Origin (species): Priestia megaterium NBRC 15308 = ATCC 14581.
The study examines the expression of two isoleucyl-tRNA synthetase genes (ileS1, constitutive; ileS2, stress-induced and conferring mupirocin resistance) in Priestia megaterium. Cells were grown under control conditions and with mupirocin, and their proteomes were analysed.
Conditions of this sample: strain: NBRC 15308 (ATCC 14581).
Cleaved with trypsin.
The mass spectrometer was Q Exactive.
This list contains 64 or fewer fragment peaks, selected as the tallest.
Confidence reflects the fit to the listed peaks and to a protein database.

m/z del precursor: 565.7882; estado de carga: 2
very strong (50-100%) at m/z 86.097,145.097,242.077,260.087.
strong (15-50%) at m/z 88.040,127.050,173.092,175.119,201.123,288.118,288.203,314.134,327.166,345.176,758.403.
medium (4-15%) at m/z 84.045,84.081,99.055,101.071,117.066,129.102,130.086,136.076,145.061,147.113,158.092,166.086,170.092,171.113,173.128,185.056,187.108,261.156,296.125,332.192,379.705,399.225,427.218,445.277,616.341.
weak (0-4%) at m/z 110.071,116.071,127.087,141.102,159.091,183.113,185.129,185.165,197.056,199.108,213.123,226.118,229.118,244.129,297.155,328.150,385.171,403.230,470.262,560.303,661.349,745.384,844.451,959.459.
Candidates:
* GSDIPTDIANK, probability 0.99
Mods: none | Precursor mass error: +0.3 ppm | Protein match: Bifunctional protein PyrR (pyrR, A0A0B6A7B1) | Protein positions: 89-99 | Protein's organism: Priestia megaterium | Precursor neutral mass: 1129.562 Da
What each peak is: 147.113 [y1], 261.156 [y2], 332.192 [y3], 445.277 [y4], 560.303 [y5], 661.349 [y6], 758.403 [y7], 379.705 [y7^2+], 145.061 [b2], 260.087 [b3], 129.102 [y1-H2O], 130.086 [y1-NH3], 244.129 [y2-NH3], 127.050 [b2-H2O], 242.077 [b3-H2O], 117.066 [a2], 171.113 [internal-PT-CO], 185.129 [internal-IA], 199.108 [internal-PT], 201.123 [internal-DI-CO], 229.118 [internal-DI], 296.125 [internal-PTD-H2O], 314.134 [internal-PTD], 427.218 [internal-DIPT], 84.081 [imm K-NH3], 86.097 [imm L/I], 88.040 [imm D]
Another precursor seems to contribute: TADVENVDIR (2+, m/z 566.29): 173.092 [b2], 175.119 [y1], 288.118 [b3], 288.203 [y2], 403.230 [y3], 616.341 [y5], 745.384 [y6], 844.451 [y7]